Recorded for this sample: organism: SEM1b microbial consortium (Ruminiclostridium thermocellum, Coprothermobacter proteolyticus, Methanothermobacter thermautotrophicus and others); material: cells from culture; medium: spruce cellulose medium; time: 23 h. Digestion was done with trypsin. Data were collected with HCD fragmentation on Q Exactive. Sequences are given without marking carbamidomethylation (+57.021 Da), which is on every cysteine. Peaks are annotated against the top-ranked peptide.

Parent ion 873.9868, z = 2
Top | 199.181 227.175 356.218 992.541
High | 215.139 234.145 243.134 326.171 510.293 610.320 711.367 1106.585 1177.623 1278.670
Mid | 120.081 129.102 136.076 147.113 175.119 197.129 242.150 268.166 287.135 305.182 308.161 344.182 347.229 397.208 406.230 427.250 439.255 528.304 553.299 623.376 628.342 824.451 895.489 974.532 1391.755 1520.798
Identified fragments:
120.081 → imm(F)
129.102 → y1-18
147.113 → y1
197.129 → internal-IT-18
199.181 → a2
215.139 → internal-IT
227.175 → b2
234.145 → y2
243.134 → internal-IE
287.135 → internal-TAN
305.182 → y3
326.171 → internal-EIT-18
344.182 → internal-EIT
356.218 → b3
406.230 → y4
553.299 → y5
610.320 → y6
623.376 → b6-18
711.367 → y7
824.451 → y8
895.489 → y9
974.532 → y10-18
992.541 → y10
1106.585 → y11
1177.623 → y12
1278.670 → y13
1391.755 → y14
1520.798 → y15
Top candidate: LIEITANPALTGFTASK
Confidence in the match: 99%
Calculated monoisotopic mass: 1745.9564 Da
Mass error: +1.5 ppm
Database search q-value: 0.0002
Protein's organism: Thermoclostridium stercorarium